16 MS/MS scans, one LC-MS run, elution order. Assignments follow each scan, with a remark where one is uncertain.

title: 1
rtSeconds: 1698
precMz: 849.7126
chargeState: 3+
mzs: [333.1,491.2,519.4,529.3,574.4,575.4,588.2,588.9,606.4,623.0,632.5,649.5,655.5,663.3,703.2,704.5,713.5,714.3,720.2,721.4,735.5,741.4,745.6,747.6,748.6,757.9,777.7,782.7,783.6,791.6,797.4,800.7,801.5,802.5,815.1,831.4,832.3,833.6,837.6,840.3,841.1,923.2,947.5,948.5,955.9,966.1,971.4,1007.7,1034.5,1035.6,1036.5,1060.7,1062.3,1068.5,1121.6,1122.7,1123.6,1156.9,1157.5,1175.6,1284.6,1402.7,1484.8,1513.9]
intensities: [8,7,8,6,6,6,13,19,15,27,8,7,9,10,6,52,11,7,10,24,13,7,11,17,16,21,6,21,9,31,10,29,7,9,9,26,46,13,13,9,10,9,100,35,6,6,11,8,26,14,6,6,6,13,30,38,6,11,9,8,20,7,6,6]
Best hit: GLEHHEETELSYSSPDESGEVSK with an M+1 precursor
Confidence: 99%
Intensity explained: 50%
What each peak is: 333.1 -> y3; 519.4 -> y5; 574.4 -> b5; 606.4 -> y6; 623.0 -> b11-H2O(2+); 704.5 -> b12-H2O(2+) or y19(3+); 713.5 -> b12(2+); 735.5 -> y7; 791.6 -> b14-H2O(2+); 800.7 -> b14(2+) or b22(3+); 832.3 -> b7; 947.5 -> y9; 948.5 -> y9 13C; 1034.5 -> y10; 1035.6 -> y10 13C; 1121.6 -> y11; 1175.6 -> b10; 1284.6 -> y12; 1484.8 -> y14

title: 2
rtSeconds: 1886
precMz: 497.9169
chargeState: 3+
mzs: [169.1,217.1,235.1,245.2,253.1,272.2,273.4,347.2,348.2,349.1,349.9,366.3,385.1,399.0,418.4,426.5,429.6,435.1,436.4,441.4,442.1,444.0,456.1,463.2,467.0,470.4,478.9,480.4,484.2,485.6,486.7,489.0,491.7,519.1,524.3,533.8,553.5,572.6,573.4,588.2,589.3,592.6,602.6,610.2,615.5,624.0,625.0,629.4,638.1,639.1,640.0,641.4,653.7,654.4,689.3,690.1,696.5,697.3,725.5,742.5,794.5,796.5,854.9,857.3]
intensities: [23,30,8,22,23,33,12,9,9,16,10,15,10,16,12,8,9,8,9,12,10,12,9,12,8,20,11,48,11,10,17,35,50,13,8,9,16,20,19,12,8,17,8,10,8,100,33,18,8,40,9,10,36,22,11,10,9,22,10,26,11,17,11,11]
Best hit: LMTVHLVSM(ox)GC(cam)AR with an M+1 precursor
Confidence: 99%
Intensity explained: 30%
What each peak is: 217.1 -> a2; 245.2 -> b2; 349.1 -> y6(2+); 399.0 -> y7(2+); 441.4 -> b8(2+); 463.2 -> y4; 491.7 -> parent-H2O(3+); 573.4 -> y10(2+); 610.2 -> y5; 624.0 -> y11(2+); 697.3 -> y6; 794.5 -> b7; 796.5 -> y7

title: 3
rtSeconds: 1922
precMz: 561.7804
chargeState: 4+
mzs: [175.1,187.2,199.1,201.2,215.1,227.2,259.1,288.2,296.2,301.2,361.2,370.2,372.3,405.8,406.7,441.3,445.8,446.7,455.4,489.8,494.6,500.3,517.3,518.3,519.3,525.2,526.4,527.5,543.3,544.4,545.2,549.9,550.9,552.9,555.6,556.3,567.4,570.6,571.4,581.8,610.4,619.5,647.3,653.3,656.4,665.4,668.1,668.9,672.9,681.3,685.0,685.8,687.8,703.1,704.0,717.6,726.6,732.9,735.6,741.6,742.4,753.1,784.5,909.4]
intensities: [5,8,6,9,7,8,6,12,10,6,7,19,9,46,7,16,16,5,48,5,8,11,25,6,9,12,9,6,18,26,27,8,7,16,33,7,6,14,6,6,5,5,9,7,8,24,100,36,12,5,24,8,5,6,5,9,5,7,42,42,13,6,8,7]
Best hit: HYEDGHAVPALLGVHQDATGR with an M+1 precursor
Confidence: 99%
Intensity explained: 38%
What each peak is: 175.1 -> y1; 215.1 -> y2-NH3; 301.2 -> b2; 370.2 -> b6(2+); 405.8 -> b7(2+); 445.8 -> y13(3+); 455.4 -> b8(2+); 517.3 -> a4; 519.3 -> y5; 545.2 -> b4; 619.5 -> y12(2+); 647.3 -> y6; 668.1 -> y13(2+); 717.6 -> y14(2+); 753.1 -> y15(2+); 784.5 -> y7; 909.4 -> b8

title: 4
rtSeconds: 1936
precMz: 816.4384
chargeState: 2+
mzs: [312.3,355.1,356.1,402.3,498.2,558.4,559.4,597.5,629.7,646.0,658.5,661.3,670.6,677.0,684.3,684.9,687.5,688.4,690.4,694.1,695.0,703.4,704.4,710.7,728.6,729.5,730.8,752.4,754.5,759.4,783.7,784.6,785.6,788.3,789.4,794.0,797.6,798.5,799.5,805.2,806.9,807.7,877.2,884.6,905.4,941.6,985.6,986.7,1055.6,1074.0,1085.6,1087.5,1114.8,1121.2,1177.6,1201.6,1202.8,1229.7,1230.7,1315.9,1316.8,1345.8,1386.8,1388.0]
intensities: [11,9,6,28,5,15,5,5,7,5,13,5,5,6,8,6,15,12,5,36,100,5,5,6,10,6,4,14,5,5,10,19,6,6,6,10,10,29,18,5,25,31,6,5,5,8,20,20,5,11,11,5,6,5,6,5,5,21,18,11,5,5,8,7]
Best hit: LMAGGSEGLSGLRPSAK with an M+1 precursor
Confidence: 99%
Intensity explained: 39%
What each peak is: 402.3 -> y4; 558.4 -> y5; 559.4 -> y5 13C; 658.5 -> y14(2+); 694.1 -> y15(2+); 703.4 -> b8; 710.7 -> y7-H2O; 728.6 -> y7; 729.5 -> y7 13C; 797.6 -> y8-H2O; 798.5 -> b9-H2O or y8-NH3; 806.9 -> parent-H2O(2+); 985.6 -> y10; 1055.6 -> b12-H2O; 1114.8 -> y11; 1229.7 -> b13; 1230.7 -> b13 13C; 1315.9 -> y14; 1316.8 -> y14 13C; 1386.8 -> y15; 1388.0 -> y15 13C

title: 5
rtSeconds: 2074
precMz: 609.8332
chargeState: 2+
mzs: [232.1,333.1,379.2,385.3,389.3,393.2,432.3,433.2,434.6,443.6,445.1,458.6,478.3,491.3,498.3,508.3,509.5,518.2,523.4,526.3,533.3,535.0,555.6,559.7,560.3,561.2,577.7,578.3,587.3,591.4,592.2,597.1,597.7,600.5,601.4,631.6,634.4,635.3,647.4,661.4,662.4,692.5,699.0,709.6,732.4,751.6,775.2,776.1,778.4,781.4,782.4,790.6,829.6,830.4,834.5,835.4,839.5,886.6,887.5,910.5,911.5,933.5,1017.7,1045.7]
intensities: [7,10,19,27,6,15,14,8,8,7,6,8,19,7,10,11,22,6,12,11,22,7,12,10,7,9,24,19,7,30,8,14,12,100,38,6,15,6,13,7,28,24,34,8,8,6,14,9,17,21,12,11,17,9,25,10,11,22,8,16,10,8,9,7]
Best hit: VTMGHTLVFGR with an M+1 precursor
Confidence: 99%
Intensity explained: 35%
What each peak is: 232.1 -> y2; 379.2 -> y3; 389.3 -> b4; 478.3 -> y4; 498.3 -> a5; 508.3 -> b5-H2O; 509.5 -> y9(2+); 526.3 -> b5; 591.4 -> y5; 600.5 -> parent-H2O(2+); 692.5 -> y6; 829.6 -> y7; 830.4 -> y7 13C; 839.5 -> b8; 886.6 -> y8; 887.5 -> y8 13C; 1017.7 -> y9

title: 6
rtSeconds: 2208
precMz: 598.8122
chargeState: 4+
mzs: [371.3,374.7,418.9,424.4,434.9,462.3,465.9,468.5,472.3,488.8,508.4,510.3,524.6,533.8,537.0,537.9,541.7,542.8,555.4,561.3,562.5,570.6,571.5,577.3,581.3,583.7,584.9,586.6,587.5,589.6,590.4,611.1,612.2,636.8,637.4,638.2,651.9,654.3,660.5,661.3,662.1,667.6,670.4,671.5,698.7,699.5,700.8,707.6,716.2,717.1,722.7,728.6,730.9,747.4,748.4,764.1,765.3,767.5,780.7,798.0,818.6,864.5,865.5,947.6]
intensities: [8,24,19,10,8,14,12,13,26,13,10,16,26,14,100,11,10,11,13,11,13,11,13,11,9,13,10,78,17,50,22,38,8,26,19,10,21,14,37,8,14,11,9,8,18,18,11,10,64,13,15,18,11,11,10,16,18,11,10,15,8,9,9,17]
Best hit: TGGTIHVVVNNQVGFTATPHEGR with an M+1 precursor
Confidence: 90%
Intensity explained: 29%
What each peak is: 537.0 -> y10(2+); 586.6 -> y11(2+); 611.1 -> b12(2+); 660.5 -> b13(2+); 707.6 -> y13(2+); 747.4 -> b8-H2O; 765.3 -> b8; 767.5 -> y7; 864.5 -> b9; 947.6 -> b19(2+)

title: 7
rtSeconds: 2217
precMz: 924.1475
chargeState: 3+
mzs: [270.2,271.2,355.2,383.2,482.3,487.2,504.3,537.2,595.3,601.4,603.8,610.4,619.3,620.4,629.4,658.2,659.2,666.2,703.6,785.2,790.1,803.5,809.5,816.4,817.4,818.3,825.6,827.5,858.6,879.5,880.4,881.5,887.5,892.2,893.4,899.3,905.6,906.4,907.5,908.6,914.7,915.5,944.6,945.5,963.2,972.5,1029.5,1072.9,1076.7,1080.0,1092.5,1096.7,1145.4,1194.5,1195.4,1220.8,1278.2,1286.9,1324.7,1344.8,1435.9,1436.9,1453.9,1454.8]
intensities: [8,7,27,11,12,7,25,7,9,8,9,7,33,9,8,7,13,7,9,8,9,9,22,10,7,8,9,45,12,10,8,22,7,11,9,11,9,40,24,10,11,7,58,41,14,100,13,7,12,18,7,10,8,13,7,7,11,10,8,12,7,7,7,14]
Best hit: VVAIVETDGPDRNSPFKPIDDNSRK with an M+1 precursor
Confidence: 85%
Close rivals: VVAIVETDGPDRN(deam)SPFKPIDDNSRK (prob. 15%)
Either deamidation, or the instrument picked a heavier isotope.
Intensity explained: 39%
What each peak is, assuming the first: 270.2 -> b3; 383.2 -> b4; 482.3 -> b5; 487.2 -> y4-NH3; 504.3 -> y4; 610.4 -> y10(2+); 619.3 -> y5; 620.4 -> y5 13C; 629.4 -> y16(3+); 809.5 -> b8-H2O; 827.5 -> b8; 944.6 -> y8; 945.5 -> y8 13C; 963.2 -> y17-H2O(2+); 1029.5 -> y18(2+); 1080.0 -> y19(2+); 1096.7 -> b11; 1194.5 -> y21(2+); 1453.9 -> b14

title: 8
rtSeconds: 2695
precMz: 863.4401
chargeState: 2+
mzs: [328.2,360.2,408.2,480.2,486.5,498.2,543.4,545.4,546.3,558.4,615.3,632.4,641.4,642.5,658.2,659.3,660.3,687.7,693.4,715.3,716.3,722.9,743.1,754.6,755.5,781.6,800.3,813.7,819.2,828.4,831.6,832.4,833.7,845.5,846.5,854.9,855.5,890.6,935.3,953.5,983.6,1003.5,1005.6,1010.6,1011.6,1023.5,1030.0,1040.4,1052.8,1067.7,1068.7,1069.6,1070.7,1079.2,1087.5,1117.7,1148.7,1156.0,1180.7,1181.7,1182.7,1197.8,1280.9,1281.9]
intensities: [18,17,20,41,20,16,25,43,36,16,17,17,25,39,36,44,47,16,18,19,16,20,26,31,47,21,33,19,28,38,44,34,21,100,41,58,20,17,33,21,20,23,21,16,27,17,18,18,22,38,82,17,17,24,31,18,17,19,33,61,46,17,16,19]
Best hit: GC(cam)PMVLGGPLGHIM(ox)AAK with an M+1 precursor
Confidence: 75%
What each peak is: 545.4 -> b5; 658.2 -> b6; 715.3 -> b7; 754.6 -> y15(2+) or b15(2+); 854.9 -> parent-NH3(2+); 953.5 -> y9; 1010.6 -> y10; 1067.7 -> y11; 1180.7 -> y12

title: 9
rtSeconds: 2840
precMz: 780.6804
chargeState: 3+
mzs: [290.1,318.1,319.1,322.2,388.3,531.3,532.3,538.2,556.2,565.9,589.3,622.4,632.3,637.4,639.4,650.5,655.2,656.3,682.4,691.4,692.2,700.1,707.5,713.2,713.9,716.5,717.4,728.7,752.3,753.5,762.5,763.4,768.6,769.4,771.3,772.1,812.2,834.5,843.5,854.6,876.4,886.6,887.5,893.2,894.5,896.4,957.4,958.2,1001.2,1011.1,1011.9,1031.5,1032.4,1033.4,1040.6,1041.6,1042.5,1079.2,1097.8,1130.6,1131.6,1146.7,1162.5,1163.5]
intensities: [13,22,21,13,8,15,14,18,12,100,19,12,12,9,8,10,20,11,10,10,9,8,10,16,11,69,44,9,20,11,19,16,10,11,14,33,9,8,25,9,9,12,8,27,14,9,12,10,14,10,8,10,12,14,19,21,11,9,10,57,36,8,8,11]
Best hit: SDHSEVGSSYIHFN(deam)FTPDGDK
Confidence: 80%
Close rivals: SDHSEVGSSYIHFNFTPDGDK with an M+1 precursor (prob. 10%)
Either deamidation, or the instrument picked a heavier isotope.
What each peak is, assuming the first: 319.1 -> y3; 531.3 -> y5; 538.2 -> b5-H2O; 556.2 -> b5; 632.3 -> y6; 637.4 -> b6-H2O or y11-H2O(2+); 650.5 -> b12(2+); 655.2 -> b6; 656.3 -> b6 13C; 771.3 -> y13(2+) or a8; 843.5 -> y15(2+); 876.4 -> y8-H2O; 893.2 -> y16(2+); 894.5 -> y8; 957.4 -> y17(2+); 1001.2 -> y18(2+); 1041.6 -> y9; 1042.5 -> y9 13C; 1097.8 -> b20(2+); 1162.5 -> b11

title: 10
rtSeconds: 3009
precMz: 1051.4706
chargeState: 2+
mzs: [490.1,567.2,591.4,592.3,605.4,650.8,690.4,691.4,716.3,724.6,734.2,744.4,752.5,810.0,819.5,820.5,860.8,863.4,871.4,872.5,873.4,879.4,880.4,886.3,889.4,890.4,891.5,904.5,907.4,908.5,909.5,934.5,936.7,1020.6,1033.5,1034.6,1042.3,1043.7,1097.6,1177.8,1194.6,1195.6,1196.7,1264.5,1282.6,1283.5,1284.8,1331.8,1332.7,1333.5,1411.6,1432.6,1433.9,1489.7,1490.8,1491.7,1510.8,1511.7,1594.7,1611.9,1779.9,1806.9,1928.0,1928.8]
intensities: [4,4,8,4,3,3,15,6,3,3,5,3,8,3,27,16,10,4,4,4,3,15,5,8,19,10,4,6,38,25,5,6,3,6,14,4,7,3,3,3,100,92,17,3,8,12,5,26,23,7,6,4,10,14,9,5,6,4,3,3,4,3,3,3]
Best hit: FFSTEGTHPYDEVTWER with an M+1 precursor
Confidence: 99%
Intensity explained: 74%
What each peak is: 591.4 -> y4; 690.4 -> y5; 691.4 -> y5 13C; 752.5 -> b7-H2O; 810.0 -> y13(2+); 819.5 -> y6; 820.5 -> y6 13C; 860.8 -> y14(2+); 879.4 -> a8; 889.4 -> b8-H2O; 890.4 -> b8-H2O 13C; 907.4 -> b8; 908.5 -> b8 13C; 934.5 -> y7; 1097.6 -> y8; 1194.6 -> y9; 1195.6 -> y9 13C; 1264.5 -> b11-H2O; 1282.6 -> b11; 1331.8 -> y10; 1332.7 -> y10 13C; 1411.6 -> b12; 1432.6 -> y11; 1489.7 -> y12; 1490.8 -> y12 13C; 1510.8 -> b13; 1511.7 -> b13 13C; 1594.7 -> b14-NH3; 1779.9 -> b15-H2O; 1806.9 -> y15

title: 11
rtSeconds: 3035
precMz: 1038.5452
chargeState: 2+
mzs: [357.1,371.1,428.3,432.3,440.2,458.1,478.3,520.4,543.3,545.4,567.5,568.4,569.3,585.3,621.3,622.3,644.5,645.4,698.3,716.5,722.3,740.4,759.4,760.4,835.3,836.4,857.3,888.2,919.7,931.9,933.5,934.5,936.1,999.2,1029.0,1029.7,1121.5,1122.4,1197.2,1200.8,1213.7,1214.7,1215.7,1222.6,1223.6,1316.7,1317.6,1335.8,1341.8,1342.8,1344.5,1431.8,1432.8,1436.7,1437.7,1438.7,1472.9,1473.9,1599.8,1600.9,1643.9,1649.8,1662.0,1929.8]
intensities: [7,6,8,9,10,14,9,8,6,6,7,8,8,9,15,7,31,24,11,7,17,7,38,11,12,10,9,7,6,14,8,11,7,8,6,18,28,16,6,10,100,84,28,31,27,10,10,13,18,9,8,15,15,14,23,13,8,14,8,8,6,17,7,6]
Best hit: TISIGMMKPNKDDVIAWR with an M+1 precursor
Confidence: 80%
Close rivals: TISIGMMKPN(deam)KDDVIAWR (prob. 5%)
Either deamidation, or the instrument picked a heavier isotope.
What each peak is, assuming the first: 432.3 -> y3; 545.4 -> y4; 585.3 -> b6-H2O; 644.5 -> y5; 716.5 -> b7-H2O; 759.4 -> y6; 760.4 -> y6 13C; 1029.0 -> parent-H2O(2+); 1213.7 -> y10; 1214.7 -> y10 13C; 1316.7 -> b12; 1317.6 -> b12 13C; 1341.8 -> y11; 1342.8 -> y11 13C; 1431.8 -> b13; 1432.8 -> b13 13C; 1472.9 -> y12; 1643.9 -> b15

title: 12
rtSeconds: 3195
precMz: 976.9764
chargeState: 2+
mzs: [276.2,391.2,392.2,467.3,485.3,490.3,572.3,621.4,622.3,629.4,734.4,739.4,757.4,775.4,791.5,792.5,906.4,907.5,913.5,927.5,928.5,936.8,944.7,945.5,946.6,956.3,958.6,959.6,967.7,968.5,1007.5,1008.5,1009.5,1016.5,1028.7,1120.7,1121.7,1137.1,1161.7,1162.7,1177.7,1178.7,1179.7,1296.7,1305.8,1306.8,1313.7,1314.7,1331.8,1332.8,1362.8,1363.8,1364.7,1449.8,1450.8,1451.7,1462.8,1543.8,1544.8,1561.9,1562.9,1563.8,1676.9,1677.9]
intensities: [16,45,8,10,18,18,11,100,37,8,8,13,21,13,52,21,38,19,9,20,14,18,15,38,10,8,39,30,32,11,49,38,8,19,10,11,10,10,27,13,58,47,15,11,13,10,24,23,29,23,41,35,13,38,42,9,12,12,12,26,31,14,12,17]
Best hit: SGGTSLSGQGLTDGIMVDTR with an M+1 precursor
Confidence: 99%
Intensity explained: 80%
What each peak is: 276.2 -> y2; 391.2 -> y3; 392.2 -> y3 13C; 485.3 -> b6-H2O; 490.3 -> y4; 572.3 -> b7-H2O; 621.4 -> y5; 622.3 -> y5 13C; 629.4 -> b8-H2O; 734.4 -> y6; 757.4 -> b9-H2O; 775.4 -> b9; 791.5 -> y7; 792.5 -> y7 13C; 906.4 -> y8; 907.5 -> y8 13C; 927.5 -> b11-H2O; 928.5 -> b11-H2O 13C; 945.5 -> b11; 946.6 -> b11 13C; 967.7 -> parent-H2O(2+); 1007.5 -> y9; 1008.5 -> y9 13C; 1028.7 -> b12-H2O; 1120.7 -> y10; 1161.7 -> b13; 1162.7 -> b13 13C; 1177.7 -> y11; 1178.7 -> y11 13C; 1305.8 -> y12; 1306.8 -> y12 13C; 1313.7 -> b15-H2O; 1331.8 -> b15; 1332.8 -> b15 13C; 1362.8 -> y13; 1363.8 -> y13 13C; 1449.8 -> y14; 1450.8 -> y14 13C; 1462.8 -> b16; 1543.8 -> b17-H2O; 1561.9 -> b17; 1562.9 -> y15; 1563.8 -> y15 13C; 1676.9 -> b18

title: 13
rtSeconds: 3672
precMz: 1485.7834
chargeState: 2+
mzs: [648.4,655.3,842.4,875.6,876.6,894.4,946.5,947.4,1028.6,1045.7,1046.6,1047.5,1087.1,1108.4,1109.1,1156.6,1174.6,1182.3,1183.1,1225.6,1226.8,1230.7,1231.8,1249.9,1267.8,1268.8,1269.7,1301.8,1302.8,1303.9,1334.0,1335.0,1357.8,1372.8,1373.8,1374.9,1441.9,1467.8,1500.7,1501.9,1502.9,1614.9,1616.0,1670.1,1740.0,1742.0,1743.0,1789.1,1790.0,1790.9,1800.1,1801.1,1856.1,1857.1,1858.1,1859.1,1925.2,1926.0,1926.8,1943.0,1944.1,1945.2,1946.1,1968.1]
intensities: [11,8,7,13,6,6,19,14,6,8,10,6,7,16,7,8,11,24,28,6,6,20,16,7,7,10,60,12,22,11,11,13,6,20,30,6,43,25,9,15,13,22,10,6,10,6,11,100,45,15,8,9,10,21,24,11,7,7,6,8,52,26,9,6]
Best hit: AAAEEGIITGISGGGALQ(deam)AAGQVAARPEFAGK with an M+1 precursor
Confidence: 55%
Close rivals: AAAEEGIITGISGGGALQAAGQ(deam)VAARPEFAGK with an M+1 precursor (prob. 35%)
What each peak is, assuming the first: 648.4 -> y6; 875.6 -> y8; 876.6 -> y8 13C; 946.5 -> y9; 947.4 -> y9 13C; 1028.6 -> y10-NH3; 1045.7 -> y10; 1108.4 -> y24(2+); 1156.6 -> y11-NH3; 1230.7 -> y12; 1231.8 -> y12 13C; 1249.9 -> y27(2+); 1267.8 -> b15-NH3; 1301.8 -> y13; 1372.8 -> y14; 1501.9 -> y15; 1502.9 -> y15 13C; 1614.9 -> y16; 1616.0 -> y16 13C; 1740.0 -> b20; 1743.0 -> y18; 1800.1 -> y19; 1801.1 -> y19 13C; 1857.1 -> y20; 1858.1 -> y20 13C; 1925.2 -> b22; 1944.1 -> y21; 1945.2 -> y21 13C

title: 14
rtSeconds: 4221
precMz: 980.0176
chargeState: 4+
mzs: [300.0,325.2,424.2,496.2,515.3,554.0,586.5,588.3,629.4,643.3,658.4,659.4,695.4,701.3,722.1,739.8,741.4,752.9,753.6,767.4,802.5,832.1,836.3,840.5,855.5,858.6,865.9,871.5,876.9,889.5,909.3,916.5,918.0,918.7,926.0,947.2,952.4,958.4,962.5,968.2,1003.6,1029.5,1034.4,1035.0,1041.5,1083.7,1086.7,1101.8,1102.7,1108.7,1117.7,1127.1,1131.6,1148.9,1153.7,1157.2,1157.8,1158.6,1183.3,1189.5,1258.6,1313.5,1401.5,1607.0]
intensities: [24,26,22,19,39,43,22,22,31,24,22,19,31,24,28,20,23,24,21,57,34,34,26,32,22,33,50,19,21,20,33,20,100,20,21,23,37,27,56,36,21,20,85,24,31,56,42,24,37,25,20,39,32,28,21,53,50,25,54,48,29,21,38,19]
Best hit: APAIATGLAVSRPDLAVFVMTGDGDALSIGGN(deam)HLIHAMR with an M+1 precursor
Confidence: 85%
Intensity explained: 35%
What each peak is: 325.2 -> a4; 424.2 -> b5; 496.2 -> y4-H2O; 554.0 -> y10(2+); 695.4 -> b8; 752.9 -> b16(2+); 802.5 -> b17(2+); 832.1 -> y16(2+); 889.5 -> y17(2+); 916.5 -> b19-H2O(2+); 918.0 -> y18(2+); 926.0 -> b19(2+); 952.4 -> b11; 1034.4 -> y20(2+); 1041.5 -> b21(2+); 1083.7 -> y21(2+); 1108.7 -> b12; 1131.6 -> y33(3+); 1157.2 -> y22(2+)

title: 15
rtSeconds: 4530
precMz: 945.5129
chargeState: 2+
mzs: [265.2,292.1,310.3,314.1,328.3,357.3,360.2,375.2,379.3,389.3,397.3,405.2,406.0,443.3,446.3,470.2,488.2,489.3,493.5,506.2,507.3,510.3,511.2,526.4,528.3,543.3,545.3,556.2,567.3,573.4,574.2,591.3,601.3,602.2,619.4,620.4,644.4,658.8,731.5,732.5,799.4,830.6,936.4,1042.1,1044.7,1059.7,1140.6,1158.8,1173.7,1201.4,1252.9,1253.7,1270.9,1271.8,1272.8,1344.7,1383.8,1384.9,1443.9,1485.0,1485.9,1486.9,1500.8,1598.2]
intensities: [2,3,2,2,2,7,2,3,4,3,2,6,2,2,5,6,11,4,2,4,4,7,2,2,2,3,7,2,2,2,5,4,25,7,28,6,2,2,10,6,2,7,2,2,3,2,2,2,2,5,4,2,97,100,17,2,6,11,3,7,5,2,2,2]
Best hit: MC(cam)LTLPETLVSVVGIEK with an M+1 precursor
Confidence: 99%
Intensity explained: 55%
What each peak is: 292.1 -> b2; 389.3 -> y3; 405.2 -> b3; 406.0 -> b3 13C; 446.3 -> y4; 488.2 -> b4-H2O; 489.3 -> b4-H2O 13C; 506.2 -> b4; 528.3 -> y5-NH3; 545.3 -> y5; 591.3 -> a5; 601.3 -> b5-H2O; 602.2 -> b5-H2O 13C; 619.4 -> b5; 620.4 -> b5 13C; 644.4 -> y6; 731.5 -> y7; 830.6 -> y8; 1044.7 -> y10; 1158.8 -> b10; 1173.7 -> y11; 1252.9 -> y12-H2O; 1270.9 -> y12; 1344.7 -> b12; 1383.8 -> y13; 1443.9 -> b13; 1485.0 -> y14; 1485.9 -> y14 13C; 1500.8 -> b14

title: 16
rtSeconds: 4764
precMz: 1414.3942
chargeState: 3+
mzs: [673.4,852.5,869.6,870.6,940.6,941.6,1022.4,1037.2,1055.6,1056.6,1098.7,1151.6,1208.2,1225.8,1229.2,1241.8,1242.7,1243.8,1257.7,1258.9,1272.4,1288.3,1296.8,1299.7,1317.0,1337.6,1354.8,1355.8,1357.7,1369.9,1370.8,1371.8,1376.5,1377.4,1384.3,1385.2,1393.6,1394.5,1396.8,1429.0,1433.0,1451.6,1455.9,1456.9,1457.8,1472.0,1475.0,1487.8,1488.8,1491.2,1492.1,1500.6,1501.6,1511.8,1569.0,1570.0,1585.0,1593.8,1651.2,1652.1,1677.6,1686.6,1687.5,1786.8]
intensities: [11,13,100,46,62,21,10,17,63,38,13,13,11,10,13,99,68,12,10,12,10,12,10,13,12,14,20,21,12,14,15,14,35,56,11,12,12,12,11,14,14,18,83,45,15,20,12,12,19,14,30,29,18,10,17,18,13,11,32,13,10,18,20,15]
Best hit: TVVGN(deam)HITSLEM(ox)AGC(cam)SLTLLGASDDLITLWDAPVNTLGLR
Confidence: 60%
Close rivals: TVVGNHITSLEM(ox)AGC(cam)SLTLLGASDDLITLWDAPVNTLGLR with an M+1 precursor (prob. 30%)
Either deamidation, or the instrument picked a heavier isotope.
What each peak is, assuming the first: 673.4 -> y6; 852.5 -> y8-NH3; 869.6 -> y8; 870.6 -> y8 13C; 940.6 -> y9; 941.6 -> y9 13C; 1055.6 -> y10; 1056.6 -> y10 13C; 1241.8 -> y11; 1242.7 -> y11 13C; 1299.7 -> b12; 1354.8 -> y12; 1355.8 -> y12 13C; 1370.8 -> b13; 1371.8 -> b13 13C; 1393.6 -> b27(2+); 1455.9 -> y13; 1456.9 -> y13 13C; 1472.0 -> y28(2+); 1569.0 -> y14; 1570.0 -> y14 13C; 1585.0 -> b30-H2O(2+); 1593.8 -> b30(2+); 1651.2 -> b31(2+)

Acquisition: Species sampled: Cutibacterium granulosum DSM 20700. Digested with trypsin. Instrument and fragmentation method: Orbitrap Fusion Lumos, CID. Fragment m/z values are accurate only to about 0.5.